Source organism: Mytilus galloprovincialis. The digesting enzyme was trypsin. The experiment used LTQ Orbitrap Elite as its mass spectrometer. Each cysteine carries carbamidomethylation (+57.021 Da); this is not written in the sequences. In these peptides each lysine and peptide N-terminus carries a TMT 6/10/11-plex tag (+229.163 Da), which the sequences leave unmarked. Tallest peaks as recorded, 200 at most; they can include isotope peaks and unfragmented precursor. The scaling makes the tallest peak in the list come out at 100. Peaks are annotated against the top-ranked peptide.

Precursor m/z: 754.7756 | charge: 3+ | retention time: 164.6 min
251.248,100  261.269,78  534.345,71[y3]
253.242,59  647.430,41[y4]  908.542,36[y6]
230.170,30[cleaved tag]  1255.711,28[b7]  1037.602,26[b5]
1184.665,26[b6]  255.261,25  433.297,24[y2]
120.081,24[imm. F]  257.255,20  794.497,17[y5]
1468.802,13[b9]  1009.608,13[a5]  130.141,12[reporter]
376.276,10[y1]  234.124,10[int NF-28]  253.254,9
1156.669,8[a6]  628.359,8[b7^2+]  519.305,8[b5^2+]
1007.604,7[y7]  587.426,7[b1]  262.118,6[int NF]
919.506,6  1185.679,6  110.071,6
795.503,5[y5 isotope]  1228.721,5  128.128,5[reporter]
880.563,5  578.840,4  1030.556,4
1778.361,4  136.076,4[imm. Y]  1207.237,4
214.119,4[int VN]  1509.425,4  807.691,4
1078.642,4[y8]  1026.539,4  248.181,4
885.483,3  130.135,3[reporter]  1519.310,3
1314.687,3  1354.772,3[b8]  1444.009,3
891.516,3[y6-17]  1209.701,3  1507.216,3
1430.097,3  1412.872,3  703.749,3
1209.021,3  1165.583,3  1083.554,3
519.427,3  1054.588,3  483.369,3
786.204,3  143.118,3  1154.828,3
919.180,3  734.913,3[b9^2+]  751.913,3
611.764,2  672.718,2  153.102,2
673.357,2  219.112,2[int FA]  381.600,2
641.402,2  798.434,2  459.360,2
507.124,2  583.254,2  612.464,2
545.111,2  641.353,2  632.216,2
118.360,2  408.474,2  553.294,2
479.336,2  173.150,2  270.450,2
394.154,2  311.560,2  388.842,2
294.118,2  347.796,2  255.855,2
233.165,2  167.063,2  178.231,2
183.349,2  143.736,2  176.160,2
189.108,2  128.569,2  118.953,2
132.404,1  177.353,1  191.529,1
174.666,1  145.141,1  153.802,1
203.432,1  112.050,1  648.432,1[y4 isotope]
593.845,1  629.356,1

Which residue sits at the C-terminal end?
Lysine, written K.

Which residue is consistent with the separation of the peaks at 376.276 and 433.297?
Observed difference: 57.021. Matching residue: glycine (G). Residue mass: 57.021.

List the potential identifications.
KGTYEFAVNFITGK
Confidence: 0.99
Other candidates: -

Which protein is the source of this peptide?
Putative C1q domain containing protein MgC1q11 (MgC1q11, F0V448), residues 99 to 112.

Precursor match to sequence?
The mass error is +0.9 ppm, as the calculated m/z is 754.7749.

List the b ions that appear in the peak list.
b1, b5, b6, b7, b8 and b9.